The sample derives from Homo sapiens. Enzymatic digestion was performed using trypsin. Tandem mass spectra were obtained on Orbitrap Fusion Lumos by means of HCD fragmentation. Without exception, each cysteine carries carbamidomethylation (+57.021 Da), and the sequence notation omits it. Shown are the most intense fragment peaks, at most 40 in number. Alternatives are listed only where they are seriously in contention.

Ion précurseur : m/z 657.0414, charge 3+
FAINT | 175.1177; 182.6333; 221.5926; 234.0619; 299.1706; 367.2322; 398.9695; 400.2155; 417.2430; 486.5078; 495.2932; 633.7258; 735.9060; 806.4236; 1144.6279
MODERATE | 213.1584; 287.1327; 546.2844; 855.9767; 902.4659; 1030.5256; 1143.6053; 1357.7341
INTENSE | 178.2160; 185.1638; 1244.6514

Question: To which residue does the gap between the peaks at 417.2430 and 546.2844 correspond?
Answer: Gap of 129.0414 observed, consistent with residue mass 129.0426 for glutamate (E).

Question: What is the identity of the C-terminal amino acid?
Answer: Arginine, symbol R.

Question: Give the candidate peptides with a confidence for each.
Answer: LVTANLITIQNK(gg)ELER
Posterior probability: 99%
Next best: none close

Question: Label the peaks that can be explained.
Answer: {"y(1)": 175.12, "a(2)": 185.16, "b(2)": 213.16, "y(2)-NH3": 287.13, "int(ANL)": 299.17, "b(4)-H2O": 367.23, "y(3)-NH3": 400.22, "y(3)": 417.24, "y(4)": 546.28, "y(11)²⁺": 735.91, "y(6)": 902.47, "y(7)": 1030.53, "y(8)": 1143.61, "y(9)": 1244.65, "y(10)": 1357.73}